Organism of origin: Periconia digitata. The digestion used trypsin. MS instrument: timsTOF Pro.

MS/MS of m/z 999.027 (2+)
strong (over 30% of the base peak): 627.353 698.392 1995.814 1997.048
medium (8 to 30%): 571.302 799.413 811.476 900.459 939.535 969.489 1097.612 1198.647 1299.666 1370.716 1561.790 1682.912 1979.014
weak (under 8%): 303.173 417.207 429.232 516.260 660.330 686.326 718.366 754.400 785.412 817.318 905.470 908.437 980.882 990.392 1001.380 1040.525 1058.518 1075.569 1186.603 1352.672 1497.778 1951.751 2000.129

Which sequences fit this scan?
SEVLAADLTSAQLAPLNQR 99%

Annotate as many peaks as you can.
* 303.173 = y2
* 429.232 = b4
* 571.302 = b6
* 627.353 = y5
* 686.326 = b7
* 698.392 = y6
* 799.413 = b8
* 811.476 = y7
* 900.459 = b9
* 939.535 = y8
* 969.489 = b10-H2O
* 1040.525 = b11-H2O
* 1058.518 = b11
* 1097.612 = y10
* 1186.603 = b12
* 1198.647 = y11
* 1299.666 = b13
* 1352.672 = b14-H2O
* 1370.716 = b14
* 1497.778 = y14
* 1997.048 = precursor

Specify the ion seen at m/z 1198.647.
That peak, m/z 1198.647, is y11: the last 11 residues (TSAQLAPLNQR), charge 1+.

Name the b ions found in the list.
b4, b6, b7, b8, b9, b11, b12, b13 and b14.

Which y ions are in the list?
y2, y5, y6, y7, y8, y10, y11 and y14.

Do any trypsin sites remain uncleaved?
No missed cleavages.